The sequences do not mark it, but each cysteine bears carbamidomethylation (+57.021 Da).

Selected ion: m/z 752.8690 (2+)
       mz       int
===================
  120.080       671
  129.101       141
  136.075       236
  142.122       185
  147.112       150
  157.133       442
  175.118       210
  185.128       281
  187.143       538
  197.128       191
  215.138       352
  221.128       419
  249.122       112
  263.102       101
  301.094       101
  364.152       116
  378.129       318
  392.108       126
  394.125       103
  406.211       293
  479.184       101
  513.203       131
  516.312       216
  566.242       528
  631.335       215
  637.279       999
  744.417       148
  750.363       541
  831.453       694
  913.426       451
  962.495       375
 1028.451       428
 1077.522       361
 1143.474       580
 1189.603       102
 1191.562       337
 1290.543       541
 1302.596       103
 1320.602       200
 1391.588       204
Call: ALENN[Deamidated]MSLDEIVR (confidence 95%)
Molecular formula: C62H105N17O24S | Calculated monoisotopic mass: 1503.7239 Da | Backbone bonds with an ion: 9 of 12 | Protein's organism: Mus musculus | Precursor neutral mass: 1503.723 Da
Fragment ions:
m/z 157.133: a2
m/z 175.118: y1
m/z 185.128: b2
m/z 516.312: y4
m/z 631.335: y5
m/z 744.417: y6
m/z 831.453: y7
m/z 962.495: y8
m/z 1077.522: y9
m/z 1191.562: y10
m/z 1302.596: y11-H2O
m/z 1320.602: y11

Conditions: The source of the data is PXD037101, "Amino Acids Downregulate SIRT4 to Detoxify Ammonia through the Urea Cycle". The sample material stems from Mus musculus. The study asks how amino acids regulate ammonia removal and shows that SIRT4 removes lysine carbamylation from ornithine transcarbamylase (OTC K307) to inactivate it. These two runs are carbamyl-lysine-enriched peptide analyses of mouse liver, used to screen for carbamylated proteins. Experimental condition: material: liver; extract: carbamyl-lysine peptide immunoenrichment. Protease used: trypsin. The fragmentation method was HCD, and the measurements were made on Orbitrap Fusion Lumos.